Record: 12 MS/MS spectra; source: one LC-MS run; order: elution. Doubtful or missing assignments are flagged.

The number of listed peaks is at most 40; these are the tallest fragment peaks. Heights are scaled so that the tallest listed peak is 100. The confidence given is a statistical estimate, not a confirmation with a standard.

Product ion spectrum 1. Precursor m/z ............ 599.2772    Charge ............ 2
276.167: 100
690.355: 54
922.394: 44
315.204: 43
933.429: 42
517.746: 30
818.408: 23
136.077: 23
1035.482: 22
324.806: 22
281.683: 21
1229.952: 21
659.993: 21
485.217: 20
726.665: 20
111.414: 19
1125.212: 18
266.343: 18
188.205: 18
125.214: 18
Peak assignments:
ion	m/z
y2	276.167
y6	690.355
y7	818.408
y8	933.429
y9++	517.746
b8	922.394
immonium Y	136.077
Plausible peptides:
1. YTDQGKNDTR: 0.90
Share of listed intensity explained: 53% | Taxon: Cellulophaga lytica

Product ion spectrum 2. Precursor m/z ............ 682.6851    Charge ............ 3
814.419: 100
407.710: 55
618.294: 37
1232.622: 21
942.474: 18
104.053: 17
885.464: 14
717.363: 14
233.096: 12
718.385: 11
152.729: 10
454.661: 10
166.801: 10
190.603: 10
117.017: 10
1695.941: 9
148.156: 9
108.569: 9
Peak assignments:
ion	m/z
y5	618.294
y6	717.363
y7	814.419
y7++	407.710
y8	885.464
y9	942.474
b12	1232.622
a2	233.096
immonium M	104.053
Plausible peptides:
1. MENKKLTTSAGAPVSNNQR: 0.90
Share of listed intensity explained: 77% | Taxon: Cellulophaga lytica

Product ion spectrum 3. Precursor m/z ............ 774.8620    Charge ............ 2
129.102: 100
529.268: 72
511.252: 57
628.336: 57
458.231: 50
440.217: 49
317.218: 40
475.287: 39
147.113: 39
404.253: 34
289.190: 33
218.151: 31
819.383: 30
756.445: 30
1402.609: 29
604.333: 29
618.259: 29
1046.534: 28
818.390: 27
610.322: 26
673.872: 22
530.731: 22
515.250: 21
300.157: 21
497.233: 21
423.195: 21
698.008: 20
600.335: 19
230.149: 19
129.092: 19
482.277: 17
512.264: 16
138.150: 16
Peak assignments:
ion	m/z
y1	147.113
y2	218.151
y3	289.190
y8	818.390
b10++	530.731
b14	1402.609
y1-H2O	129.102
Plausible peptides:
1. GTAETRDEEAAEAAK: 0.85
2. anything else: 0.15
Share of listed intensity explained: 26% | Taxon: Cellulophaga lytica

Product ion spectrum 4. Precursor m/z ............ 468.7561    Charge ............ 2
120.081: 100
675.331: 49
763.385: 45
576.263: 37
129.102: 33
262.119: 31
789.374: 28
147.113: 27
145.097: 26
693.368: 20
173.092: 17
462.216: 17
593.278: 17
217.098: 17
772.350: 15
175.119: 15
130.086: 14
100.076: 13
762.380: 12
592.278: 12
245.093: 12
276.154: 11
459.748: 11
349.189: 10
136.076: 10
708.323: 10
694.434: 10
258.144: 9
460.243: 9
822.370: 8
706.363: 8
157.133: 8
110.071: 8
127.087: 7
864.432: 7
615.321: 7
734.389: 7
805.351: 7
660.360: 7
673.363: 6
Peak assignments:
ion	m/z
y1	175.119
y6	693.368
b6	615.321
b7	762.380
precursor-H2O++	459.748
precursor-NH3++	460.243
internal-SGI	258.144
immonium F	120.081
Plausible peptides:
1. SRSGINFR: 0.50
2. anything else: 0.50

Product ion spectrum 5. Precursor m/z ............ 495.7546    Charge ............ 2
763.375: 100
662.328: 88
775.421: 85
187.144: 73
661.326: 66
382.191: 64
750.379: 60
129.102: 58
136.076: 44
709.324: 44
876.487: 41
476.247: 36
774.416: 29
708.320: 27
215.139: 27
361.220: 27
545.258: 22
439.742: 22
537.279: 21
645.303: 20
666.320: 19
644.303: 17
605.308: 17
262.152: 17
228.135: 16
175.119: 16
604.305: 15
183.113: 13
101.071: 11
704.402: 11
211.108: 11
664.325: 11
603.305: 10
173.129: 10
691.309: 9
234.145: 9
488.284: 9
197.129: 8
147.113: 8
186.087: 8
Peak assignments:
ion	m/z
y1	175.119
y4	537.279
y5	666.320
y6	763.375
y6++	382.191
b2	228.135
b2-NH3	211.108
Plausible peptides:
1. LNPENTFR: 0.80
2. anything else: 0.20
Probable co-eluting peptide: KTAEDYLGQDVSR (3+, m/z 494.58): y2 262.152, y3 361.220, y4 476.247, b5 545.258, y5 604.305, y6 661.326, b6 708.320, y7 774.416

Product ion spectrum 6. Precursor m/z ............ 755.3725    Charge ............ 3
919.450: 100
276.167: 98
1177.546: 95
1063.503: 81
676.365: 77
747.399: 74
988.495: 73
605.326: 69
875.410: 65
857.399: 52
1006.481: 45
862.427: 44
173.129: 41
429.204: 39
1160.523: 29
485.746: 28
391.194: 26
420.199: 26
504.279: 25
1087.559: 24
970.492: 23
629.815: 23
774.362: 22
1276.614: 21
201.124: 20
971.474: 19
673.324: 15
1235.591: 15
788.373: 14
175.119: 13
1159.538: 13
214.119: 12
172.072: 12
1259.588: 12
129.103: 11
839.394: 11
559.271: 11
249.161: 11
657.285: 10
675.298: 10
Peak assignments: no assignments
Plausible peptides: no reliable match

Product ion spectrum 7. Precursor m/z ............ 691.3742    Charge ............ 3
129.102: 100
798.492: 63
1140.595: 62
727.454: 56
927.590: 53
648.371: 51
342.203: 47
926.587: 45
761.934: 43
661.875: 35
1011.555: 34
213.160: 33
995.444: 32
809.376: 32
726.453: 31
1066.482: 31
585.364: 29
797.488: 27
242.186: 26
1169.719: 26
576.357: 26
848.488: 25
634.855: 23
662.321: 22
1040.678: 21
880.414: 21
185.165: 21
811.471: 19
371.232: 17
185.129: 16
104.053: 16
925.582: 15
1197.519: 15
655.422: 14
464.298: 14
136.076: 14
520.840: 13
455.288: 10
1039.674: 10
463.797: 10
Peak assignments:
ion	m/z
y11++	661.875
y13++	761.934
y14++	811.471
y1-H2O	129.102
y2-H2O	242.186
immonium Y	136.076
Plausible peptides:
1. EGTYVSIPERVQIPENIK: 0.60
2. anything else: 0.40
Probable co-eluting peptide: LVEIKAPEVILR (2+, m/z 690.44): b2 213.160, b3 342.203, b4 455.288, y6 726.453, y7 797.488, y8 925.582

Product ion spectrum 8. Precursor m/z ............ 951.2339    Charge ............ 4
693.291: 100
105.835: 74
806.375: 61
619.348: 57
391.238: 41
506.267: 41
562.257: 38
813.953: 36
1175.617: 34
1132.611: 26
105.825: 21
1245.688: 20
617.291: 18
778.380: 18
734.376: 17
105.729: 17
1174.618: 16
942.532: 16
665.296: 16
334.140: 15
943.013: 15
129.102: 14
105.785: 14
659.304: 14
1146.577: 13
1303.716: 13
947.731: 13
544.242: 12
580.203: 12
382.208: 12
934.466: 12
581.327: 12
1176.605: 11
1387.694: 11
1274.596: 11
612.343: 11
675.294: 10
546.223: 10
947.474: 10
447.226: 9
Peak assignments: no assignments
Plausible peptides: not identified

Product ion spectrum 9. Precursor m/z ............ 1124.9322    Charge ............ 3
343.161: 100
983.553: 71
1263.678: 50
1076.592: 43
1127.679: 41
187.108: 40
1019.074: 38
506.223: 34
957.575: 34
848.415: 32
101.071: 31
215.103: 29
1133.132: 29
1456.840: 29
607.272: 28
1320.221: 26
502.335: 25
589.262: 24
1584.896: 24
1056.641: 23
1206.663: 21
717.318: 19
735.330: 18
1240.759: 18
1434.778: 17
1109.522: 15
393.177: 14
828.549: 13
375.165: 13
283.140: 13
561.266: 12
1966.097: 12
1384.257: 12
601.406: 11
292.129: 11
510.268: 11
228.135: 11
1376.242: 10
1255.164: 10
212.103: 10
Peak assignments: no assignments
Plausible peptides: not identified

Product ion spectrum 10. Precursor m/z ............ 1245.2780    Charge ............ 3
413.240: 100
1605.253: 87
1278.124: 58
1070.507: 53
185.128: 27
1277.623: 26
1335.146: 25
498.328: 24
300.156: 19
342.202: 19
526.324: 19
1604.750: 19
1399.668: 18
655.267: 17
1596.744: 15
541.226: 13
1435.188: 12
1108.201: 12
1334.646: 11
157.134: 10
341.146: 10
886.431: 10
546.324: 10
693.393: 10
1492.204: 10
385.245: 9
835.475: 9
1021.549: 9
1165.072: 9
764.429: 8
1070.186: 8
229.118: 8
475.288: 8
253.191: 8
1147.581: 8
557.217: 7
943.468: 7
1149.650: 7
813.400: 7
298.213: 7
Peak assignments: no assignments
Plausible peptides: none found

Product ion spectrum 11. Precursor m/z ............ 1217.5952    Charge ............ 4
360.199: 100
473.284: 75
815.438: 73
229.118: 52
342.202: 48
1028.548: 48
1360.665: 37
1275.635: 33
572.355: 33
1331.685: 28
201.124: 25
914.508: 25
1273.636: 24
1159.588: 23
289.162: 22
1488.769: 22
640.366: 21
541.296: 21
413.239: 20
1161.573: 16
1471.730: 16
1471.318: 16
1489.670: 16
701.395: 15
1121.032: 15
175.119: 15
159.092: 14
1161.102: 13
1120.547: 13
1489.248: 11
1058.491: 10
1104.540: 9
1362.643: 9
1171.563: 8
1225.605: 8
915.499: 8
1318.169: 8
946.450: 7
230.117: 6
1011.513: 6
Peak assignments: no assignments
Plausible peptides: none found

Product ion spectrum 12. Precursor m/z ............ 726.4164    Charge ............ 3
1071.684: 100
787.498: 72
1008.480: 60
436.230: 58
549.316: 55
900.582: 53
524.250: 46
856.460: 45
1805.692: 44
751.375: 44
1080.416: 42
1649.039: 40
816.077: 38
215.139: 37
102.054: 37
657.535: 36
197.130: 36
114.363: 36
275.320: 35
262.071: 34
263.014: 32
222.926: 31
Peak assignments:
ion	m/z
y7	787.498
y8	900.582
b4	436.230
b5	549.316
b7	751.375
b9	1008.480
immonium E	102.054
Plausible peptides:
1. GHQLISDEQVGILTLLAELK: 0.90
Share of listed intensity explained: 38% | Taxon: Cellulophaga lytica

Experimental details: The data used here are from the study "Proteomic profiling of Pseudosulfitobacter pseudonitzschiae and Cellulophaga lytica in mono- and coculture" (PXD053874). The study covers Cellulophaga lytica and Pseudosulfitobacter pseudonitzschiae. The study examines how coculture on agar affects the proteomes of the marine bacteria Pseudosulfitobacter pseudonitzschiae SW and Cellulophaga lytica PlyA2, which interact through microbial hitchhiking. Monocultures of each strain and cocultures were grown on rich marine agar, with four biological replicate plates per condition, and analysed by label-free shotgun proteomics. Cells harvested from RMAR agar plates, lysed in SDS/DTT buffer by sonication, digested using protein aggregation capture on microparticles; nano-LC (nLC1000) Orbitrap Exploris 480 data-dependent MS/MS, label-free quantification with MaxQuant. The sample: material: cells from agar colonies; medium: RMAR agar (1.2% agar). The protease used was trypsin. Instrument: Orbitrap Exploris 480; fragmentation: HCD.